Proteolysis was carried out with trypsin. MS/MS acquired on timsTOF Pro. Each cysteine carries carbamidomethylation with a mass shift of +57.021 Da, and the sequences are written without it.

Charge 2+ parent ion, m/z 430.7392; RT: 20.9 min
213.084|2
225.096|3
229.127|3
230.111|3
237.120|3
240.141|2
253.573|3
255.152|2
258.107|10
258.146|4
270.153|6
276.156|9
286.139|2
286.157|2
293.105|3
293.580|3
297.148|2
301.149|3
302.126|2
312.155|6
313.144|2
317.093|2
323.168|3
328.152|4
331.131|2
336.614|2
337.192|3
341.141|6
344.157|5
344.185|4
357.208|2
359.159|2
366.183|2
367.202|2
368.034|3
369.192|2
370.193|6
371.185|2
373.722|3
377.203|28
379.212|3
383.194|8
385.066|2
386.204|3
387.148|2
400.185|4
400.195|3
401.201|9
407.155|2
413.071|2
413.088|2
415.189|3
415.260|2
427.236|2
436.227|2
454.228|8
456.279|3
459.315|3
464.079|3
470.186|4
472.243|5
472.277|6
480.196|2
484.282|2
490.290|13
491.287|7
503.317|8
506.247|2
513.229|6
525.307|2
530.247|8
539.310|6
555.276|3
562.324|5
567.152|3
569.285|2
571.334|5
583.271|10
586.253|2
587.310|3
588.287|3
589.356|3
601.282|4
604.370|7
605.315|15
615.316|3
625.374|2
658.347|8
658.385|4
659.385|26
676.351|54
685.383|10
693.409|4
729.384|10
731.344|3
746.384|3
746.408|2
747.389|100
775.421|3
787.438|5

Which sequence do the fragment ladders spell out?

The precursor appears at m/z 430.7392 with charge 2+; its neutral mass is 859.464 Da.

The y ladder begins at 19.018 (water plus a proton) and is read from the C-terminus:
y2 276.156: +257.138 = a gap that may be E + K, or R + T (this step gives no order)
y3 377.203: +101.047 = T
y4 490.290: +113.087 = L/I
y5 605.315: +115.025 = D
y6 676.351: +71.036 = A
y7 747.389: +71.038 = A
Mass difference, last y ion to MH+: 113.08 = L/I

Result: LAADLT<257.138>, incomplete where a mass is shown. Any L could be I.

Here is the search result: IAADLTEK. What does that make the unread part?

257.138: EK, 257.138 by calculation
Total: 859.465 Da calculated, 859.464 Da from the precursor.

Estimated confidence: 0.99
Ions assigned: y2 (276.156), y3 (377.203), y4 (490.290), y5 (605.315), y6 (676.351), y7 (747.389), b5 (484.282), y2-H2O (258.146), y4-H2O (472.277), y5-H2O (587.310), y5-NH3 (588.287), y6-H2O (658.347), y7-H2O (729.384), a5 (456.279), internal AAD (258.107), internal LTE (344.185), internal ADLT (401.201)